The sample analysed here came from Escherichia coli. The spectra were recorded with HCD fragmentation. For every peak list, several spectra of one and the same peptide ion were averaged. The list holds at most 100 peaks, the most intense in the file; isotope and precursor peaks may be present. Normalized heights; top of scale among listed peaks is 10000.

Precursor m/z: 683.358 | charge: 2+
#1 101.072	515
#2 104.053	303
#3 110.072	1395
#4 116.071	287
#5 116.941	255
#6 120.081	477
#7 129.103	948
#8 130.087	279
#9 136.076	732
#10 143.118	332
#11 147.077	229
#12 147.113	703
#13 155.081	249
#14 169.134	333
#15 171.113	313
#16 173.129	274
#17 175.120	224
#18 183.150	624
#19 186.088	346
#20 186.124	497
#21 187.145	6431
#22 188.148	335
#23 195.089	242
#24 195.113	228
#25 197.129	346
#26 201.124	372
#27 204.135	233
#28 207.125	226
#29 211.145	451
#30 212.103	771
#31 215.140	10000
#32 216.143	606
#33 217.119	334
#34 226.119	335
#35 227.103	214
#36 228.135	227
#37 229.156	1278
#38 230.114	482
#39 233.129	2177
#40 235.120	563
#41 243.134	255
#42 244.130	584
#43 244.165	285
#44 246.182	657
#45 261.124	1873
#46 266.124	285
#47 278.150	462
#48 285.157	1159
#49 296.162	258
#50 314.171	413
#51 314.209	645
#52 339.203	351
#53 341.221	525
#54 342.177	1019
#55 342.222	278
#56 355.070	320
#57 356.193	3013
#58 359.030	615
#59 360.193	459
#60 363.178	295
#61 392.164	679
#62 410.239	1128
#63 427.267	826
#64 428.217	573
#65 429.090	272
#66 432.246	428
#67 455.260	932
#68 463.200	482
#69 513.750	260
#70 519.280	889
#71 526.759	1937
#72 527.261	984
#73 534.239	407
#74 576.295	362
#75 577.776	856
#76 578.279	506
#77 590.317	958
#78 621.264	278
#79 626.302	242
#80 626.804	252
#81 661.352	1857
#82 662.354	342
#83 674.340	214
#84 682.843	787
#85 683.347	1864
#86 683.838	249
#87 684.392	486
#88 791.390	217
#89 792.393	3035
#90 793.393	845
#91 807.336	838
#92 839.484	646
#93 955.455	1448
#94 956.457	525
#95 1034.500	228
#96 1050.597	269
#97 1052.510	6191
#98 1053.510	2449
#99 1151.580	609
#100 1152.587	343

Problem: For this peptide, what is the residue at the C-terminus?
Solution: Lysine, symbol K.

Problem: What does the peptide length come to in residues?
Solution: Residues: 13.

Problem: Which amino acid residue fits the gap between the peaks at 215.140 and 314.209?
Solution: The gap comes to 99.069. The residue that fits is valine (V), residue mass 99.068.

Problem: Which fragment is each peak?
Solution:
ion	m/z
imm(M)	104.053
y_1-18	129.103
y_1-17	130.087
imm(Y)	136.076
y_1	147.113
a_2	187.145
a_2 13C	188.148
b_2-18	197.129
AAS-18 internal	212.103
b_2	215.140
b_2 13C	216.143
y_2-17	229.156
AAS internal	230.114
PY-28 internal	233.129
y_2	246.182
PY internal	261.124
b_3	314.209
VPY internal	360.193
PYM internal	392.164
y_4	432.246
PYMA internal	463.200
y_5	519.280
y_10(2+)	526.759
y_10(2+) 13C	527.261
PYMAA internal	534.239
y_11(2+)	576.295
y_6	590.317
PYMAAS internal	621.264
y_7	661.352
y_7 13C	662.354
y_8	792.393
y_8 13C	793.393
y_9	955.455
y_9 13C	956.457
y_10-18	1034.500
y_10	1052.510
y_10 13C	1053.510
y_11	1151.580
y_11 13C	1152.587

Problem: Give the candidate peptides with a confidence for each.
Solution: TLVPYMAASGEVK (confidence 0.99)

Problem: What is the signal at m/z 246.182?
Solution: What appears at m/z 246.182 is y_2, namely the last 2 residues (VK), charge 1+.

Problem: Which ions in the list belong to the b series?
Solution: b2 and b3.

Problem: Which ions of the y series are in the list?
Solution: y1, y2, y4, y5, y6, y7, y8, y9, y10 and y11.

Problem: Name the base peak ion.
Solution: Identity of m/z 215.140: b_2 - the first 2 residues (TL), charge 1+.